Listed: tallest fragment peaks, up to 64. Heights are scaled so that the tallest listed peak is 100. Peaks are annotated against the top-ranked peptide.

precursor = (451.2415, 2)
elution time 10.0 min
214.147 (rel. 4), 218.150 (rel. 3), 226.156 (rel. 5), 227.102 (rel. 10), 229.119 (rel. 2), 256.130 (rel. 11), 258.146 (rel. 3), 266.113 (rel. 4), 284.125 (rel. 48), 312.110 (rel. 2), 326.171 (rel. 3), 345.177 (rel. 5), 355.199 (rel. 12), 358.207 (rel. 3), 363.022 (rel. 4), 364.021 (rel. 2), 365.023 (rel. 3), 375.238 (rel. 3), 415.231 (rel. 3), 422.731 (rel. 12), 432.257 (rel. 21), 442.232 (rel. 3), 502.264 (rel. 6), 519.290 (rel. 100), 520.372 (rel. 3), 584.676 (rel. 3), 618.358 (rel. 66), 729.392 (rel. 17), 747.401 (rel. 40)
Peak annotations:
- y2 +K(+72.02)R, 375.238
- y3 +G, 432.257
- y4 +S, 519.290
- y5 +V, 618.358
- y6 +E, 747.401
- y7(2+) +P, 422.731
- b3 +GPE, 284.125
- y2-NH3, 358.207
- y3-NH3, 415.231
- y4-NH3, 502.264
- y6-H2O, 729.392
- b3-H2O, 266.113
- a3, 256.130
- parent-H2O(2+), 442.232
- PE internal, 227.102
- EV internal, 229.119
- GK(+72.02) internal, 258.146
- PEV internal, 326.171
- SGK(+72.02) internal, 345.177
Candidate sequences:
1) GPEVSGK(+72.02)R 0.90
Modifications: lactylation on K7
Precursor error: +2.2 ppm
Intensity explained: 90%
Residues the ladder does not order: K7-R8

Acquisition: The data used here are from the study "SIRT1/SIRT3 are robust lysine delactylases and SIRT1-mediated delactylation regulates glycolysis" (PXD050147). Species sampled: Homo sapiens. The study asks whether the sirtuins SIRT1 and SIRT3 remove lysine lactylation (Kla) and which proteins they target. Proteins from wild-type, SIRT1 knockout and SIRT3 knockout HepG2 cells were digested, and lactylated or acetylated peptides were enriched with pan-specific antibodies and quantified. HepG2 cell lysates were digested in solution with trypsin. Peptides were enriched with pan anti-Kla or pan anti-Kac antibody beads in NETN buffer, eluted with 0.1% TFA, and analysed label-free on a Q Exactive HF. Experimental condition: strain: HepG2; material: cells; health: hepatoblastoma; genotype: wild type; extract: lysine lactylation peptide enrichment (pan anti-Kla). enzyme=trypsin. Acquired on Q Exactive HF with HCD.